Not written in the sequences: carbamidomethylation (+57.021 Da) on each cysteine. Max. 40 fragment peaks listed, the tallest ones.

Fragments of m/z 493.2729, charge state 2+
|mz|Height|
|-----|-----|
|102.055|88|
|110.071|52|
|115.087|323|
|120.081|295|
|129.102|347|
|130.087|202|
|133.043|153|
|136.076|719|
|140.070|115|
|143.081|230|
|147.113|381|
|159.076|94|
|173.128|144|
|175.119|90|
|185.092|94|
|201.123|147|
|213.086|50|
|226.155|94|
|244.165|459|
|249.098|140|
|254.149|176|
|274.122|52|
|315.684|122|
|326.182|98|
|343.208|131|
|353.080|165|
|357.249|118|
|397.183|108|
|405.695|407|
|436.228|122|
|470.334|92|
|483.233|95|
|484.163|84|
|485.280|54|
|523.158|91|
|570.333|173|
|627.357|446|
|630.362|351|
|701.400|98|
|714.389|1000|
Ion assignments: 175.119 y1, 343.208 y3, 570.333 y6, 627.357 y7, 714.389 y8, 159.076 b2, 326.182 y3-NH3, 254.149 b3-H2O, 244.165 a3
Match: ASISGGGLPAR (prob. 99%)
Chemical formula: C41H72N14O14
Precursor mass error: -4.1 ppm
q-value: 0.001
Residues whose order the peaks leave open: A1-S2, G6-L8, P9-A10

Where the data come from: The specimen is from Macaca mulatta. CSF (50 µL) digested with LysC and trypsin by FASP, desalted on C18 STAGE tips. 1 µg peptides on EASY-nLC 1000, 50 cm C18 column, 270 min gradient, Q Exactive, top 10 fragmentation, label-free quantification. The sample: material: cerebrospinal fluid. Proteolysis: trypsin. For these measurements the instrument was Q Exactive and fragmentation was done by HCD.